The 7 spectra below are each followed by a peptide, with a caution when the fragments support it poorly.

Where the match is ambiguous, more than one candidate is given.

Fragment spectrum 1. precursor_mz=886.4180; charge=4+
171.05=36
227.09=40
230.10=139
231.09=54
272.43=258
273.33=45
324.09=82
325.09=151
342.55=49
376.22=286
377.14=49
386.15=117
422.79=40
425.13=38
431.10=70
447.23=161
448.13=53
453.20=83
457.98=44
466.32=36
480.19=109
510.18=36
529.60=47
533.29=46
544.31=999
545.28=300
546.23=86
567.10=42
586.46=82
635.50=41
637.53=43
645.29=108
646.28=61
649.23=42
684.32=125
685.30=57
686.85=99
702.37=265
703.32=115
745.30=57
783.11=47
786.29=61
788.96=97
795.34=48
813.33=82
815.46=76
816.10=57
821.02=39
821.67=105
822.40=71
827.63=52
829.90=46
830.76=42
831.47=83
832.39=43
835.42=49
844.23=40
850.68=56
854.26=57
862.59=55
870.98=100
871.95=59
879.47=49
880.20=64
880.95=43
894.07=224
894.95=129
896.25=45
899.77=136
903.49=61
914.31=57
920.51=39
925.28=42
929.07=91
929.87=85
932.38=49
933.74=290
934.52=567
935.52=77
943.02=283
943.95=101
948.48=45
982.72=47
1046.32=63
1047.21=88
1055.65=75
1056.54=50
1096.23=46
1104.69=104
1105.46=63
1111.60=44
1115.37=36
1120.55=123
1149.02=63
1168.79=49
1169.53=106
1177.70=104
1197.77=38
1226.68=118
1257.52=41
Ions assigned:
- 376.22: y1
- 377.14: y1 iso1
- 386.15: b2-H3PO4
- 447.23: y2
- 448.13: y2 iso1
- 533.29: b3-H3PO4
- 544.31: y3
- 545.28: y3 iso1
- 645.29: y4
- 684.32: y5-H2O
- 685.30: y5-H2O iso1
- 686.85: b10 2+ or b11-H3PO4 2+
- 702.37: y5
- 703.32: y5 iso1
- 745.30: b4
- 786.29: b13-H3PO4 2+
- 813.33: y6-H2O
- 831.47: y6
- 832.39: y6 iso1
- 844.23: b5
- 870.98: b14 2+
- 894.07: b16-H3PO4 2+
- 932.38: y7
- 933.74: y26 3+ or b16-H2O 2+
- 943.02: b16 2+
- 948.48: b7-H3PO4
- 1046.32: b7
- 1055.65: b19-H3PO4 2+
- 1104.69: b19 2+
- 1169.53: b20 2+
Proposed sequence: [+229.1629]-SS[+79.9663]FNVSDVARPEAAGSPPEEGGC[+57.0215]TEGTPAK[+229.1629] (confidence 55%); or [+229.1629]-S[+79.9663]SFNVSDVARPEAAGSPPEEGGC[+57.0215]TEGTPAK[+229.1629] (confidence 40%)
Observed mass: 3541.643 Da

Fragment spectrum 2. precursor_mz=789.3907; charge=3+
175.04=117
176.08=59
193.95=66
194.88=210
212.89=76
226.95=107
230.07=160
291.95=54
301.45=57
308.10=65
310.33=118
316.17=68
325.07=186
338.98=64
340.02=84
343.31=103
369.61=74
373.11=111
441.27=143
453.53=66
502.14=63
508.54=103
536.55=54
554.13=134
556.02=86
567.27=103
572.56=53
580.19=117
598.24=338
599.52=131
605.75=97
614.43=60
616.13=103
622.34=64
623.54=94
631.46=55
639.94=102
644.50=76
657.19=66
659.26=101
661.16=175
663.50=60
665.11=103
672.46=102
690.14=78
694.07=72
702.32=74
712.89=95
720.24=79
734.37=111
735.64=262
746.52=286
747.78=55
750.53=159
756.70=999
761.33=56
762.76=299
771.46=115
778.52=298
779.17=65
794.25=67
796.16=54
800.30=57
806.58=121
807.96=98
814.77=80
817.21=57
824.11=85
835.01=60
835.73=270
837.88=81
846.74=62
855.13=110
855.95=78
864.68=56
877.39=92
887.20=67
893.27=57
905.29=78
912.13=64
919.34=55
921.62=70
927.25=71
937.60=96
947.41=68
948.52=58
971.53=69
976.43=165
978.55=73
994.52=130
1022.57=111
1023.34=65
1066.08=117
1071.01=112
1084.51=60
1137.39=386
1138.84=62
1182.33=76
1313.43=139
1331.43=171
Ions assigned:
- 175.04: y1
- 343.31: b1
- 598.24: b4-H3PO4
- 659.26: y6
- 746.52: y7
- 756.70: p-H3PO4 3+
- 778.52: y14-H2O 2+
- 835.73: y15 2+
- 893.27: y8
- 919.34: y16 2+
- 937.60: b7-H3PO4
- 994.52: b8-H3PO4
- 1022.57: y9
- 1137.39: y10
- 1331.43: y12
Proposed sequence: [+229.1629]-LVSS[+79.9663]PELGHDEFSTQALAR (confidence 80%); or [+229.1629]-LVS[+79.9663]SPELGHDEFSTQALAR (confidence 15%)
Observed mass: 2365.150 Da

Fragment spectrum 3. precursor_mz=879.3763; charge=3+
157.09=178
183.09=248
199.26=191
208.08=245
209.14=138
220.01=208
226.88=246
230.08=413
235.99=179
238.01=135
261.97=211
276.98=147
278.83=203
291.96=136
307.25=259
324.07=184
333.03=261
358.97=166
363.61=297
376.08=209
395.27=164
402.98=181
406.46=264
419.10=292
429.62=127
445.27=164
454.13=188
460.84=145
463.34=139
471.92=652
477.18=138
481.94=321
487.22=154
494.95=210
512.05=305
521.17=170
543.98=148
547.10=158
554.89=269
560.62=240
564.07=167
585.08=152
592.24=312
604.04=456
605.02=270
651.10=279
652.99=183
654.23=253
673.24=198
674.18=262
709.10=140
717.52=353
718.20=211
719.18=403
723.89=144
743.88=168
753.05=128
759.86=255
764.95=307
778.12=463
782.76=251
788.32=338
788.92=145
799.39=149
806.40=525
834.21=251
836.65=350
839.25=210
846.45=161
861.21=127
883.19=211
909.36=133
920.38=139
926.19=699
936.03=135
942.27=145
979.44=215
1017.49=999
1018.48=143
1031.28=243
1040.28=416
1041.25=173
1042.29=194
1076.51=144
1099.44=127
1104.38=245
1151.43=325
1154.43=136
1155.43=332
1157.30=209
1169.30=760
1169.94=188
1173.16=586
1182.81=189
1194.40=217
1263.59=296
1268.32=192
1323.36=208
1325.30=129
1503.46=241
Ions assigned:
- 261.97: y2
- 376.08: y3
- 477.18: y4
- 547.10: y5-NH3
- 564.07: y5
- 719.18: b4
- 788.32: b5-H2O
- 806.40: b5
- 839.25: y7
- 926.19: y8
- 942.27: b7-H2O
- 1017.49: b8
- 1018.48: b8 iso1
- 1031.28: b18-H3PO4 2+
- 1040.28: y9
- 1041.25: y9 iso1
- 1104.38: b9
- 1169.30: y10
- 1268.32: y11
Proposed sequence: [+229.1629]-LDFNSPGGSS[+79.9663]PVENSDC[+57.0215]STNSR (confidence 85%); or [+229.1629]-LDFNSPGGS[+79.9663]SPVENSDC[+57.0215]STNSR (confidence 10%)
Calculated monoisotopic mass: 2635.1060 Da
Precursor error: +0.4 ppm
Observed mass: 2635.107 Da

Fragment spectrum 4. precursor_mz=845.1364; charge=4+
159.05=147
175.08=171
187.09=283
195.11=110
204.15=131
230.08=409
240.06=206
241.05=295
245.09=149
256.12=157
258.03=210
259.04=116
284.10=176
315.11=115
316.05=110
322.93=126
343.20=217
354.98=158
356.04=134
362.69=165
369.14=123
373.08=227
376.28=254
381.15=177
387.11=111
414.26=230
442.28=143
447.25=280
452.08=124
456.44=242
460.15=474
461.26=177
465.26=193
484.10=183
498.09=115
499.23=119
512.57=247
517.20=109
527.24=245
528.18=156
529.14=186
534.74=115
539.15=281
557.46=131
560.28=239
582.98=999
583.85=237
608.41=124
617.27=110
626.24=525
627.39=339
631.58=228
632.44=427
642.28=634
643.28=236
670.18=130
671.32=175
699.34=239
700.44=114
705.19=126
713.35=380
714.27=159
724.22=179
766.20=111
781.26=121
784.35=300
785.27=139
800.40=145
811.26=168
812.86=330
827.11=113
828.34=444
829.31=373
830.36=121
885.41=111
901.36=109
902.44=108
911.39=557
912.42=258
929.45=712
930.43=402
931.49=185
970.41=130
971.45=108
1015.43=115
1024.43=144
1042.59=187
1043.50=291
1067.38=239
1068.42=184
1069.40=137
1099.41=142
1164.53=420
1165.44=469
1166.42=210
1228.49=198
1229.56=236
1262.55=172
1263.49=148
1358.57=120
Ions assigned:
- 159.05: immonium W
- 175.08: y1
- 245.09: y2-NH3
- 343.20: b1
- 362.69: y6 2+
- 414.26: b2
- 460.15: y4
- 461.26: y4 iso1
- 527.24: b3
- 529.14: y5-H3PO4
- 626.24: y6-H3PO4
- 642.28: b4
- 643.28: b4 iso1
- 671.32: a5
- 699.34: b5
- 700.44: b5 iso1
- 713.35: y7-H3PO4
- 714.27: y7-H3PO4 iso1
- 724.22: y6
- 784.35: y8-H3PO4
- 785.27: y8-H3PO4 iso1
- 800.40: a6
- 811.26: y7
- 828.34: b6
- 911.39: b7-H2O
- 912.42: b7-H2O iso1
- 929.45: b7
- 930.43: b7 iso1
- 970.41: y9-H3PO4
- 1042.59: b8
- 1068.42: y9
- 1069.40: y9 iso1
- 1164.53: y11-H3PO4
- 1165.44: y10
- 1166.42: y10 iso1
- 1262.55: y11
- 1263.49: y11 iso1
Proposed sequence: [+229.1629]-LALDGETLGEEEQEDEQPPWASPS[+79.9663]PTSR (confidence 95%)
Calculated monoisotopic mass: 3376.5187 Da
Precursor error: -0.7 ppm
Observed mass: 3376.516 Da

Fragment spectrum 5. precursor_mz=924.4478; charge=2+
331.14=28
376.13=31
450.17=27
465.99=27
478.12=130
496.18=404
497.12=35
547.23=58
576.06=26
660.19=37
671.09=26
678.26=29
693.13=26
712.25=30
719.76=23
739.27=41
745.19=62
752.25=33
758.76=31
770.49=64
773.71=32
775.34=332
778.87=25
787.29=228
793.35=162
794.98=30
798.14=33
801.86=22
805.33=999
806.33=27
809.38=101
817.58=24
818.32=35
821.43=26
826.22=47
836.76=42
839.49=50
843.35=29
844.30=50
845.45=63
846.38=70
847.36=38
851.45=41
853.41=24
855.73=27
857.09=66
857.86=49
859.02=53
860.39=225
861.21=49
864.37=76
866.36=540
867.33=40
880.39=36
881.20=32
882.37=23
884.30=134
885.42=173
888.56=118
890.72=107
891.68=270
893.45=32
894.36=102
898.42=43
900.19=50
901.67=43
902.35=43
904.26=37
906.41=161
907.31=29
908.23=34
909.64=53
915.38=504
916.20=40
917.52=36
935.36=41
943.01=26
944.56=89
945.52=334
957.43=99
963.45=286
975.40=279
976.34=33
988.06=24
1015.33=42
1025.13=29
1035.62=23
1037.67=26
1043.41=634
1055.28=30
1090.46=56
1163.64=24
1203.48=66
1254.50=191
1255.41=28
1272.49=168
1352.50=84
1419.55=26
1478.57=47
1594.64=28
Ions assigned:
- 331.14: b1
- 450.17: a2
- 478.12: b2
- 496.18: y4
- 497.12: y4 iso1
- 547.23: b3-H3PO4
- 660.19: b4-H3PO4
- 775.34: b5-H3PO4
- 787.29: y7-H2O
- 805.33: y7
- 806.33: y7 iso1
- 846.38: b6-H3PO4
- 847.36: b6-H3PO4 iso1
- 915.38: p-H2O 2+
- 945.52: b7-H3PO4
- 957.43: y9-H2O
- 975.40: y9
- 976.34: y9 iso1
- 1043.41: b7
- 1090.46: y10
- 1203.48: y11
- 1254.50: b10-H3PO4
- 1255.41: b10-H3PO4 iso1
- 1272.49: y12-H3PO4
- 1352.50: b10 or y12-H2O
- 1419.55: y13-H3PO4
Proposed sequence: [+229.1629]-TFS[+79.9663]LDAVPPDHSPR (confidence 98%)
Calculated monoisotopic mass: 1846.8818 Da
Precursor error: -0.4 ppm
Observed mass: 1846.881 Da

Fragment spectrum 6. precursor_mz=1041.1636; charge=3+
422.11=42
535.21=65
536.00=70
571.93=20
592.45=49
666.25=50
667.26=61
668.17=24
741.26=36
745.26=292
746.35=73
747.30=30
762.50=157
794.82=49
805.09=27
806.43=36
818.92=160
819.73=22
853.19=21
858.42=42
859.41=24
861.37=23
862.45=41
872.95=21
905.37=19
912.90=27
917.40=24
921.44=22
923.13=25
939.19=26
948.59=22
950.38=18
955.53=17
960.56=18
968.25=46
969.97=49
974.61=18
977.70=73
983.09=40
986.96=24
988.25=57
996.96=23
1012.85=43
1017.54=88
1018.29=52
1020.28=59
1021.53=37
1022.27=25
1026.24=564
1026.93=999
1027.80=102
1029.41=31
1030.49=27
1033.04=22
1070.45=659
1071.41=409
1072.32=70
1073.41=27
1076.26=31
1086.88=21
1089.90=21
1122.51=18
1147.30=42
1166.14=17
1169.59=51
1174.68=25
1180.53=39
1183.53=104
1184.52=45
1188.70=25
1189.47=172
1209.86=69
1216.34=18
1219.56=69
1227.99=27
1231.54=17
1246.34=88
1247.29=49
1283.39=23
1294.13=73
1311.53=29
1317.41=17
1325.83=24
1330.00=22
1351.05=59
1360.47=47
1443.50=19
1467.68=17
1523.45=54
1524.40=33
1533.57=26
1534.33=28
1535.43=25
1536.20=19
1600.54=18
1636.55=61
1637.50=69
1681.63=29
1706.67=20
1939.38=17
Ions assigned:
- 422.11: y3
- 535.21: y4
- 745.26: y6
- 746.35: y6 iso1
- 762.50: b12 2+
- 818.92: b13 2+
- 858.42: y7
- 859.41: y7 iso1
- 862.45: b14 2+
- 969.97: b16 2+
- 1017.54: b17-H2O 2+
- 1026.93: b17 2+
- 1070.45: y9
- 1071.41: y9 iso1
- 1076.26: b8
- 1147.30: b9
- 1183.53: y10
- 1184.52: y10 iso1
- 1189.47: b20 2+
- 1246.34: b10
- 1247.29: b10 iso1
- 1294.13: b22 2+
- 1311.53: y11
- 1360.47: b11
- 1523.45: b12
- 1524.40: b12 iso1
- 1636.55: b13
- 1637.50: b13 iso1
Proposed sequence: [+229.1629]-GFS[+79.9663]STDGDAVNYISSQLPDLPILC[+57.0215]SR (confidence 40%); or [+229.1629]-GFSS[+79.9663]TDGDAVNYISSQLPDLPILC[+57.0215]SR (confidence 40%); or [+229.1629]-GFSST[+79.9663]DGDAVNYISSQLPDLPILC[+57.0215]SR (confidence 20%)
Observed mass: 3120.469 Da

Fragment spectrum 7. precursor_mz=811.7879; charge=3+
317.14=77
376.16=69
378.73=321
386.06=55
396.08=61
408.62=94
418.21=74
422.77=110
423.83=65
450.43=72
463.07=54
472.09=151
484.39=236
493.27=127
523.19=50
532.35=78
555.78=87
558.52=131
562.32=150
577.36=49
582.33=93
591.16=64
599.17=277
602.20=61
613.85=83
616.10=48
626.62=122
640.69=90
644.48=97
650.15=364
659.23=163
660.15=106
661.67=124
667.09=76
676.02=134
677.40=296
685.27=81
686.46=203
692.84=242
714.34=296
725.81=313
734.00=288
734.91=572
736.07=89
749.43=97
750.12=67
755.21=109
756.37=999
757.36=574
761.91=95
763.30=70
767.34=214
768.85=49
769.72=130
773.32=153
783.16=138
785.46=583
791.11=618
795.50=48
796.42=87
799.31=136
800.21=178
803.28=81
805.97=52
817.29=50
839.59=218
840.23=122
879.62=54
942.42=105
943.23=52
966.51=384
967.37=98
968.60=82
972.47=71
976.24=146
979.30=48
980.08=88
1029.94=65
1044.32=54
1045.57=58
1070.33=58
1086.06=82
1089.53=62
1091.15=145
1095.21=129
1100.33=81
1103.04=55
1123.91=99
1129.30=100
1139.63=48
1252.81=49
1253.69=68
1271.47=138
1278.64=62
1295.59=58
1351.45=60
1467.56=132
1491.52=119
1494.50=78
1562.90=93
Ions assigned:
- 317.14: b1
- 376.16: y1
- 378.73: y4 2+
- 386.06: b2-H3PO4
- 422.77: b4-H3PO4 2+
- 555.78: b6 2+
- 562.32: y2
- 591.16: b7 2+
- 650.15: b10-H3PO4 2+
- 659.23: y3
- 685.27: b11-H3PO4 2+
- 725.81: b11-H2O 2+ or b11-NH3 2+
- 734.00: b12-H3PO4 2+
- 756.37: y4
- 757.36: y4 iso1
- 783.16: b12 2+
- 839.59: b13 2+
- 942.42: b4
- 943.23: b4 iso1
- 966.51: y6
- 967.37: y6 iso1
- 1295.59: b9
- 1467.56: b11
Proposed sequence: [+229.1629]-SS[+79.9663]TK[+229.1629]PAAGGTAPLPPWK[+229.1629] (confidence 75%); or [+229.1629]-SST[+79.9663]K[+229.1629]PAAGGTAPLPPWK[+229.1629] (confidence 15%); or [+229.1629]-S[+79.9663]STK[+229.1629]PAAGGTAPLPPWK[+229.1629] (confidence 5%)
Observed mass: 2432.342 Da

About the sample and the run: Sample source (organism): Homo sapiens. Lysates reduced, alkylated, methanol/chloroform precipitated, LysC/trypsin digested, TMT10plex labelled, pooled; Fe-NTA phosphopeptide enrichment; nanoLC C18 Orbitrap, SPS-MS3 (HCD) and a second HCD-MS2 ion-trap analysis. Spectra were acquired on Orbitrap Fusion. Expect fragment mass errors of up to 0.5 m/z.